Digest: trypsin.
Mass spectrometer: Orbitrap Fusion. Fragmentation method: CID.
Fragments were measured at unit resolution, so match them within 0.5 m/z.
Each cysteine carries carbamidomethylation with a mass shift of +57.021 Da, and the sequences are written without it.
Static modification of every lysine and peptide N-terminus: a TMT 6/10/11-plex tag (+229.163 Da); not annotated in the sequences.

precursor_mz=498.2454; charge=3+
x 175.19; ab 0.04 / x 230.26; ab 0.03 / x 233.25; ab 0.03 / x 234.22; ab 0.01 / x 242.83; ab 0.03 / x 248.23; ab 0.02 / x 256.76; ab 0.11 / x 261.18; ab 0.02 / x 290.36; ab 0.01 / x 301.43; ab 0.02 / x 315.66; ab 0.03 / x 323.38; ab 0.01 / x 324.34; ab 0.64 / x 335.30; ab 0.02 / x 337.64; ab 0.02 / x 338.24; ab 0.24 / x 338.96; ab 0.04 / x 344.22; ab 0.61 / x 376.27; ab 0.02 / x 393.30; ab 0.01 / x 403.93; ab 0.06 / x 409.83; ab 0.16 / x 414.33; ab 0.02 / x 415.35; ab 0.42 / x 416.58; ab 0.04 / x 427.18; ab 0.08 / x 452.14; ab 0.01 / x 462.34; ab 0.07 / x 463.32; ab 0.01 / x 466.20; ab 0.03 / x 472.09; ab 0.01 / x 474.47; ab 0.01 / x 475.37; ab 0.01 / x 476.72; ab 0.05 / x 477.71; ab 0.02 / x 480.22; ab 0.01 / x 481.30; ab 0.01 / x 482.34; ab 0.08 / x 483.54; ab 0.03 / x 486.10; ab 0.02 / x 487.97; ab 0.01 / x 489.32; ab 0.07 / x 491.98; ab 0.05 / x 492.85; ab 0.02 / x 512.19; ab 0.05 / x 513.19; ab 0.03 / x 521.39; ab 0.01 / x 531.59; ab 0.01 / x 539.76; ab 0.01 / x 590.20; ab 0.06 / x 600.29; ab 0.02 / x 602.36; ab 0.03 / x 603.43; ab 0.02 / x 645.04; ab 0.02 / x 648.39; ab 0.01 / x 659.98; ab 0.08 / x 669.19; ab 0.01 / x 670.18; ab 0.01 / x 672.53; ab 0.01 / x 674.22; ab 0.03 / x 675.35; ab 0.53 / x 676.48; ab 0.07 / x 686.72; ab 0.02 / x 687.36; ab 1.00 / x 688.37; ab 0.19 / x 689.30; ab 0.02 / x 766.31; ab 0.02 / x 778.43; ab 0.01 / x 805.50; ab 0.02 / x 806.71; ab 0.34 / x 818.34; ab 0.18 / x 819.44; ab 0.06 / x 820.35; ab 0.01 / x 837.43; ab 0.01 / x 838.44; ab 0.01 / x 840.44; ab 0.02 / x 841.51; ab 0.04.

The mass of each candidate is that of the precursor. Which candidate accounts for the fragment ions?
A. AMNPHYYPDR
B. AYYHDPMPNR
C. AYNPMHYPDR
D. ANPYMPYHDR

Answer D: ANPYMPYHDR.

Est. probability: 99%
Assigned peaks:
175.19	y(1)
256.76	b(3)++
338.24	b(4)++
344.22	y(5)++
409.83	y(6)++
415.35	b(2)
427.18	y(3)
512.19	b(3)
590.20	y(4)
602.36	b(8)++
659.98	b(9)++
675.35	b(4)
676.48	b(4) iso1
687.36	y(5)
688.37	y(5) iso1
818.34	y(6)
819.44	y(6) iso1